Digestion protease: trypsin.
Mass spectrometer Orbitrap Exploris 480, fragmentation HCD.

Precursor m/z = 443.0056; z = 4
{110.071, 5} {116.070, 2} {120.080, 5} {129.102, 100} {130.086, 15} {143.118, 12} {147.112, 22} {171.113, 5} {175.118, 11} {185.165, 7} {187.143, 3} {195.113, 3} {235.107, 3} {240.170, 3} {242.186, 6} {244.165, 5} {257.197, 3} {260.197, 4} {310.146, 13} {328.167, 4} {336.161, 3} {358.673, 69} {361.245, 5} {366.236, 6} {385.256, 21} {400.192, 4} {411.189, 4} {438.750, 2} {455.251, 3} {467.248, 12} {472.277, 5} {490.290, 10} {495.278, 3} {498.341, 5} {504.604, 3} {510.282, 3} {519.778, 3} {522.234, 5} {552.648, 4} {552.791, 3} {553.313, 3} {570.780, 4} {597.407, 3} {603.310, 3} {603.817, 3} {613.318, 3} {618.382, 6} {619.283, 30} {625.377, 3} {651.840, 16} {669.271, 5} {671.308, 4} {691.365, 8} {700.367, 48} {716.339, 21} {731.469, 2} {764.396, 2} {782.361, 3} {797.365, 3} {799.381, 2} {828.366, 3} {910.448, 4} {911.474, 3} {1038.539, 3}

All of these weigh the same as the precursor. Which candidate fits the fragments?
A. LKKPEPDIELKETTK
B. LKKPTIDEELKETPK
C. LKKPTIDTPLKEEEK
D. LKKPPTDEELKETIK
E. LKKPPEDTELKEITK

D fits best. Matched b and y ions stand at 6 for A, 7 for B, 7 for C, 18 for D and 15 for E.

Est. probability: 99%
Explained peaks:
- y1, 147.112
- y2, 260.197
- y3, 361.245
- y4, 490.290
- y5, 618.382
- y6, 731.469
- y6^2, 366.236
- y8^2, 495.278
- y9^2, 552.791
- y10^2, 603.310
- y11^2, 651.840
- y12^2, 700.367
- y12^3, 467.248
- y14^3, 552.648
- b2, 242.186
- b8^2, 455.251
- b9, 1038.539
- b9^2, 519.778
- y1-H2O, 129.102
- y1-NH3, 130.086
- y4-H2O, 472.277
- y12-H2O^2, 691.365
- precursor-NH3^4, 438.750
- internal PPTD, 411.189
- internal PPTDEE, 669.271
- y10^2 M+1, 603.817